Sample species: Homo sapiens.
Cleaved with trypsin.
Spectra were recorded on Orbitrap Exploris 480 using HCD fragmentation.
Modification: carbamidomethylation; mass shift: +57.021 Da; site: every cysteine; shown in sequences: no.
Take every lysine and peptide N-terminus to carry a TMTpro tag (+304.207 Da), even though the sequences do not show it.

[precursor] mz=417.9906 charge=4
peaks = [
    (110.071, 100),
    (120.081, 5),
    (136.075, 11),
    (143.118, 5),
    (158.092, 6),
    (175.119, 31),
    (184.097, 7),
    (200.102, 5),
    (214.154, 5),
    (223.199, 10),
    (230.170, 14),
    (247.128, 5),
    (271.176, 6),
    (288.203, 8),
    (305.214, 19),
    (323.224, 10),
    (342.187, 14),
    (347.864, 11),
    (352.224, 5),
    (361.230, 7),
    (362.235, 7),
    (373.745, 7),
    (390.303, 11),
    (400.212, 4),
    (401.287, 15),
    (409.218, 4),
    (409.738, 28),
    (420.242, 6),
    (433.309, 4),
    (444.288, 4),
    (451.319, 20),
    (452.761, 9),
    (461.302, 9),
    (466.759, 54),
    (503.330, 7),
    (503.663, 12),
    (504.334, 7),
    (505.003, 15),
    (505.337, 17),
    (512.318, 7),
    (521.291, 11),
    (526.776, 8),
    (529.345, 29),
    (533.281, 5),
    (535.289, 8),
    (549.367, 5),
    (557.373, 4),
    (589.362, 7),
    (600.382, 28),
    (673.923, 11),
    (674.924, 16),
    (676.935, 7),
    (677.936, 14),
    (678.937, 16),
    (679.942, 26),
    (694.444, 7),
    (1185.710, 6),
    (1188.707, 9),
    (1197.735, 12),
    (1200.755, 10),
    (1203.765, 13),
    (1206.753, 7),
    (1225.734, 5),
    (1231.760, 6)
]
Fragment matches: 110.071 H immonium, 158.092 y1-NH3, 175.119 y1, 200.102 AQ internal, 271.176 y2-NH3, 288.203 y2, 305.214 tag ion, 352.224 b3++, 401.287 y3, 409.738 b4++, 466.759 b5++, 512.318 y4-NH3, 526.776 b6-NH3++, 529.345 y4, 535.289 b6++, 557.373 b2-NH3, 600.382 y5
Best match: RLEN[Deamidated]NHAQLLR - 85%; alternatively RLENN[Deamidated]HAQLLR - 10%
Modified residues: deamidation on N4; Elemental formula: C65[13C]7H122N22[15N]2O21; Precursor mass error: -3.5 ppm; Explained intensity: 45%; Bond coverage: 8 of 10; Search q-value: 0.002; From protein: Caveolae-associated protein 2 (CAVIN2, O95810); Protein positions: 141-151; Species: Homo sapiens; Stretches of unproven order: R1-E3